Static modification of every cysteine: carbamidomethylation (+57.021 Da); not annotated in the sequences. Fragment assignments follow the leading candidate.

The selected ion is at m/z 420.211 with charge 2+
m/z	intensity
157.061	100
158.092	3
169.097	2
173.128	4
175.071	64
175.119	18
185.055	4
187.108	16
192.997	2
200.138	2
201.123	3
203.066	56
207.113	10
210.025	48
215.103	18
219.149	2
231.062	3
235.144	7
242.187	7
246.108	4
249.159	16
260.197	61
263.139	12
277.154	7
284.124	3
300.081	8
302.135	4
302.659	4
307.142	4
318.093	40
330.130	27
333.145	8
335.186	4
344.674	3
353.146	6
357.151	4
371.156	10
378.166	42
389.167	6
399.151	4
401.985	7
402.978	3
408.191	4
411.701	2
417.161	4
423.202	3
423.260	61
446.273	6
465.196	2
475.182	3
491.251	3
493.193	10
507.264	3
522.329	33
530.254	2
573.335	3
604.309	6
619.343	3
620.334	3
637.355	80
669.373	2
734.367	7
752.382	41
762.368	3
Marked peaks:
ion	m/z
y2 +LK	260.197
y3 +Y	423.260
y4 +V	522.329
y5 +D	637.355
y6 +D	752.382
b2 +SD	203.066
b3 +D	318.093
b4 +V	417.161
y2-H2O	242.187
y5-H2O	619.343
y5-NH3	620.334
y6-H2O	734.367
b2-H2O	185.055
b3-H2O	300.081
b4-H2O	399.151
a2	175.071
a4	389.167
prec-NH3^2	411.701
DV-CO internal	187.108
DV internal	215.103
DD internal	231.062
VY-CO internal	235.144
YL-CO internal	249.159
VY internal	263.139
YL internal	277.154
DDV internal	330.130
DVY internal	378.166
DVYL internal	491.251
DDVY internal	493.193
Possible sequences:
1) SDDVYLK (high)
Modified residues: none
Formula: C37H58N8O14
Theoretical neutral mass: 838.4072 Da
Bond coverage: 5 of 6

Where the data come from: Sample origin: Nicotiana benthamiana. Experimental condition: material: leaf; treatment: biotin labelling; time: 2 h; extract: streptavidin enrichment of biotinylated proteins. The digest was prepared with trypsin. Fragmentation was carried out by HCD, with Q Exactive as the instrument.